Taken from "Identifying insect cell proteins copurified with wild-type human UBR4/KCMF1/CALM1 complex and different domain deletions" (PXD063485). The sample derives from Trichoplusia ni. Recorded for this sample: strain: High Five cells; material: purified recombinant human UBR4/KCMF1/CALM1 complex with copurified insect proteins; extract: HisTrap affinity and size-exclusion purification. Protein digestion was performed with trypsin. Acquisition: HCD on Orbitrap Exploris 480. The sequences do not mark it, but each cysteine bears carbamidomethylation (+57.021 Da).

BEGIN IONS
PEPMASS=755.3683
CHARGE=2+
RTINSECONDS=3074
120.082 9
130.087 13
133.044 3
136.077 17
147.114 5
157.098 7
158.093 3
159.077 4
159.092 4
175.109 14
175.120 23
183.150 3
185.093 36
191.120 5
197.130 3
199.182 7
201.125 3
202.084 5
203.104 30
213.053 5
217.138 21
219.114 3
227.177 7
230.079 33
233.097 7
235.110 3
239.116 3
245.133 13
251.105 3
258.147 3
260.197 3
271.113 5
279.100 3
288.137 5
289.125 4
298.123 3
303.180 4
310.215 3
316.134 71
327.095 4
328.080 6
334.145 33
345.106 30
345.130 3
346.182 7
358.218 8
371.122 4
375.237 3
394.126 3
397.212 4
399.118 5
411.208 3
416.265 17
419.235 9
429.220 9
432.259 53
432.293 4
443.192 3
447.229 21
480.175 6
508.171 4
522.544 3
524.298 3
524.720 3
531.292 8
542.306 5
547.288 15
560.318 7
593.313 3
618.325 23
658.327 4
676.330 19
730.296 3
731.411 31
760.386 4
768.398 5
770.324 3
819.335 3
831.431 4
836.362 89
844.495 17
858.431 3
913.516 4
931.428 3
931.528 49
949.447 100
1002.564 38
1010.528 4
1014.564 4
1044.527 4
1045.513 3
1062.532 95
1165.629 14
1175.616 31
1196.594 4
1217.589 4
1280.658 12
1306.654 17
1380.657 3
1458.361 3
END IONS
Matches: {"NDDYASLLSDIQR": 0.90}
Formula: C63H100N18O25
Monoisotopic mass: 1508.7107 Da
Mass error: +7.5 ppm
Cleavages seen: 11 of 12
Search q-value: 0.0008
Protein: Conserved oligomeric Golgi complex subunit 3 (LOC113496363, A0A7E5VSN1)
Taxon: Trichoplusia ni
Precursor neutral mass: 1508.722 Da
Stretches of unproven order: N1-D2
Assigned peaks: y(1) (175.120) | y(2) (303.180) | y(3) (416.265) | y(4) (531.292) | y(5) (618.325) | y(6) (731.411) | y(7) (844.495) | y(8) (931.528) | y(9) (1002.564) | y(10) (1165.629) | y(11) (1280.658) | b(2) (230.079) | b(3) (345.106) | b(4) (508.171) | y(1)-NH3 (158.093) | y(8)-H2O (913.516) | b(2)-NH3 (213.053) | b(3)-H2O (327.095) | b(3)-NH3 (328.080) | a(2) (202.084) | a(4) (480.175) | internal DDY (394.126) | immonium Y (136.077)